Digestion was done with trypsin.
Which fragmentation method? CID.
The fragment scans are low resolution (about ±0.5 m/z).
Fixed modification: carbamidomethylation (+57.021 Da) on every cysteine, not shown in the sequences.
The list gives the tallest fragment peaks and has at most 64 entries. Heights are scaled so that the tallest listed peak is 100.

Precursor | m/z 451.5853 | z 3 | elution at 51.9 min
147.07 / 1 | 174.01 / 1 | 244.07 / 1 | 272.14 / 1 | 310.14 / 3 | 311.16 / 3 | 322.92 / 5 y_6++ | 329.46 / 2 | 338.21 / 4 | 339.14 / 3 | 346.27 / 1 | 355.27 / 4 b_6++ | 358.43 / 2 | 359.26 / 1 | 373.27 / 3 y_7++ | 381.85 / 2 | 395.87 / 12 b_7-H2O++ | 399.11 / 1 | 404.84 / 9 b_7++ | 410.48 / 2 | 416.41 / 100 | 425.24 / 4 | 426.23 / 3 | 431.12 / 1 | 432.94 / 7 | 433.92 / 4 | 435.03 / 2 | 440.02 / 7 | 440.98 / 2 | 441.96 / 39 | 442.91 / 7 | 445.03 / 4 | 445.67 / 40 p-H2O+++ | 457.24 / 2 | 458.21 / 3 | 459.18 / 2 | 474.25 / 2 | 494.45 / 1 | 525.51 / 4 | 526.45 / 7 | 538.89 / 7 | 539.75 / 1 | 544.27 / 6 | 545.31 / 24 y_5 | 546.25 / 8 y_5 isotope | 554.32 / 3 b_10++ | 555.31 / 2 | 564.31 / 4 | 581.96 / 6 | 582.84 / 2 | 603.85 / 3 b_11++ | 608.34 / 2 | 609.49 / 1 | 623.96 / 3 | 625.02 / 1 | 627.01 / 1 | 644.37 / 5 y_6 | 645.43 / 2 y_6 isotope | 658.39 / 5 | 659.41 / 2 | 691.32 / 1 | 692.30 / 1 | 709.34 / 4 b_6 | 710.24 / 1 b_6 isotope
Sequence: HLLDETVAEVVK [98%]
Error: -0.5 ppm
Intensity explained: 31%
Cleavages seen: 5 of 11
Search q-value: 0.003
Order not shown by the fragments: H1-E5, A8-V10